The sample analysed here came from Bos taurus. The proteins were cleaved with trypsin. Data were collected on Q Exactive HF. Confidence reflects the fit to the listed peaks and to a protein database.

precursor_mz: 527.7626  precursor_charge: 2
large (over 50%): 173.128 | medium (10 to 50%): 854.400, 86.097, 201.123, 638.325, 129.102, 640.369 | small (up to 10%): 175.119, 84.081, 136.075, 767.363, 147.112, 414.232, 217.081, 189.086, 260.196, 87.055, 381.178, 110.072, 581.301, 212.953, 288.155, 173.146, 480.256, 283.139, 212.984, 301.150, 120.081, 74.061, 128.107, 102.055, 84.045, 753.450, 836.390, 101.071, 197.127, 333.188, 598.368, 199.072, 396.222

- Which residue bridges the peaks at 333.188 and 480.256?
  The gap is 147.068, which matches phenylalanine (F), residue mass 147.068.

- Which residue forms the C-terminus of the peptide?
  Arginine [R].

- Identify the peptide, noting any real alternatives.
  SISEGTFSAR
Confidence: secure

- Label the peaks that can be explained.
  T immonium 74.061, E-H2O immonium 84.045, L/I immonium 86.097, E immonium 102.055, F immonium 120.081, a2 173.128, y1 175.119, internal SE-CO 189.086, internal SE-H2O 199.072, b2 201.123, internal SE 217.081, b3 288.155, y3 333.188, y4 480.256, y5 581.301, y6 638.325, y7 767.363, y8-H2O 836.390, y8 854.400

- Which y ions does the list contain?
  y1, y3, y4, y5, y6, y7 and y8.

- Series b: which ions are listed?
  b2 and b3.